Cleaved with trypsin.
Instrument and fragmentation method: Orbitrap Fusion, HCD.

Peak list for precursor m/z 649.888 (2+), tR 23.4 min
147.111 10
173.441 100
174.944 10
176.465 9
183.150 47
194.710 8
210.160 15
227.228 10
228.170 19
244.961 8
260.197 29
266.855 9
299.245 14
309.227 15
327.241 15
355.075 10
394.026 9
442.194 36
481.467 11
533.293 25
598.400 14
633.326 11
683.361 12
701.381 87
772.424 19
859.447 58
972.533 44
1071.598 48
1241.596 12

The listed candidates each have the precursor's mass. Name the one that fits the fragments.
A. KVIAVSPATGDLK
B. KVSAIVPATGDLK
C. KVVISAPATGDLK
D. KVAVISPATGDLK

Select C (KVVISAPATGDLK). Matching b and y ions: 7 for A, 7 for B, 11 for C and 7 for D.

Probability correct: 0.99
Labelled peaks:
- 147.111: y1
- 210.160: b2-18
- 228.170: b2
- 260.197: y2
- 299.245: a3
- 309.227: b3-18
- 327.241: b3
- 442.194: int. PATGD
- 533.293: y5
- 598.400: b6
- 683.361: y7-18
- 701.381: y7
- 772.424: y8
- 859.447: y9
- 972.533: y10
- 1071.598: y11